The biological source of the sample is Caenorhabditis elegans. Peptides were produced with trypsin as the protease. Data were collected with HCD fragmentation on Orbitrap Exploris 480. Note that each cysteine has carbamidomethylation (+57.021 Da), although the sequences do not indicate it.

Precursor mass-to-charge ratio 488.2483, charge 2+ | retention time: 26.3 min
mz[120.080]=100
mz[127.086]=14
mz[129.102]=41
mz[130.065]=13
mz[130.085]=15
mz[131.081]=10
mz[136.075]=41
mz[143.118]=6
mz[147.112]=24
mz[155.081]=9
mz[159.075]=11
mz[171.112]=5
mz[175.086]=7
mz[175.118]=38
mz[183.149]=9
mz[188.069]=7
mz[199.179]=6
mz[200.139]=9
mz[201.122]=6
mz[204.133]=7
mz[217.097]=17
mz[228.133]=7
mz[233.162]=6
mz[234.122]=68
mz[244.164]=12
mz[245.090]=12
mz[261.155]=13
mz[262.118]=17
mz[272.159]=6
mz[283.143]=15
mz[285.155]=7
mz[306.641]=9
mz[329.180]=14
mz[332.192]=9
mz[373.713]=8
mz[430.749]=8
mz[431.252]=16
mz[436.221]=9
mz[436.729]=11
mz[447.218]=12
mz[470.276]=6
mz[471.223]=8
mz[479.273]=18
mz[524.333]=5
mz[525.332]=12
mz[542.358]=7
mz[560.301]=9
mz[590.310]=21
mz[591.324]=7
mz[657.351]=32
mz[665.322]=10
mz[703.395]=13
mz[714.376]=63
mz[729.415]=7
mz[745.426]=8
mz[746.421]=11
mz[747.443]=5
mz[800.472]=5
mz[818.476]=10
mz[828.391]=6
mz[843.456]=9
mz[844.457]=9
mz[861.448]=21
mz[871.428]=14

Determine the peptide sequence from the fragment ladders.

Precursor neutral mass is 974.482 Da (m/z 488.2483, charge state 2+).

y series, read from the C-terminus, beginning at water plus a proton (19.018):
y1 147.112: +128.094 = K
y2 261.155: +114.043 = N
y3 332.192: +71.037 = A
y4 447.218: +115.026 = D
y5 560.301: +113.083 = L/I
y6 657.351: +97.050 = P
y7 714.376: +57.025 = G
y8 861.448: +147.072 = F
Last y -> MH+ (whole peptide): 114.04 = N

We match the spectrum to NFGPIDANK, calculated mass 974.482 Da. Telling L from I takes more than these masses.

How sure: firm
Fragment ions: 120.08 -> imm. F; 127.09 -> GP-CO internal; 129.10 -> y1-H2O; 130.09 -> y1-NH3; 147.11 -> y1; 155.08 -> GP internal; 234.12 -> a2; 245.09 -> b2-NH3; 261.16 -> y2; 262.12 -> b2; 329.18 -> y6++; 332.19 -> y3; 447.22 -> y4; 560.30 -> y5; 657.35 -> y6; 714.38 -> y7; 861.45 -> y8